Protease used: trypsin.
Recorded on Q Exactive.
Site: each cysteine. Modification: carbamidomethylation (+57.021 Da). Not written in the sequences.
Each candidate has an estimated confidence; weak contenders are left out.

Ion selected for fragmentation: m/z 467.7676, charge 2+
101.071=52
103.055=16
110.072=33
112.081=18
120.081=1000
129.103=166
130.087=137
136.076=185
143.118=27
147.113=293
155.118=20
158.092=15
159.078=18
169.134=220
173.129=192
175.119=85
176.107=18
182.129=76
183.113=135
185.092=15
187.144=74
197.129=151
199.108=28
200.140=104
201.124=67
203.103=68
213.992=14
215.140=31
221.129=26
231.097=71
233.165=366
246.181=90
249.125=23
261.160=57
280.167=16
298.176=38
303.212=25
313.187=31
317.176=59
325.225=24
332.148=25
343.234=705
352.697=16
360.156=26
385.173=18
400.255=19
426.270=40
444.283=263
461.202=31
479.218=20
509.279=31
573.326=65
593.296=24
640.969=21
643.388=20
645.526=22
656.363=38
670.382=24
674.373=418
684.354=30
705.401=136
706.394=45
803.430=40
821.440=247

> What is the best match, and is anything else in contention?
IFTETPVK [near certain]

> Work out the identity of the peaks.
* 147.113 = y1
* 246.181 = y2
* 343.234 = y3
* 444.283 = y4
* 573.326 = y5
* 674.373 = y6
* 821.440 = y7
* 261.160 = b2
* 129.103 = y1-H2O
* 130.087 = y1-NH3
* 325.225 = y3-H2O
* 426.270 = y4-H2O
* 656.363 = y6-H2O
* 803.430 = y7-H2O
* 233.165 = a2
* 169.134 = internal-PV-CO
* 197.129 = internal-PV
* 199.108 = internal-TP
* 203.103 = internal-TE-CO
* 221.129 = internal-FT-CO
* 231.097 = internal-TE
* 249.125 = internal-FT
* 280.167 = internal-TPV-H2O
* 298.176 = internal-TPV
* 332.148 = internal-TET
* 479.218 = internal-FTET
* 120.081 = imm(F)

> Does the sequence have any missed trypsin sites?
There are none.

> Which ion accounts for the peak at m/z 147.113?
The peak at m/z 147.113 is the ion y1, which here means the last residue (K), charge 1+.

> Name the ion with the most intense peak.
Assignment for m/z 120.081: imm(F), i.e. the immonium ion of phenylalanine.

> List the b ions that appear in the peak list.
b2.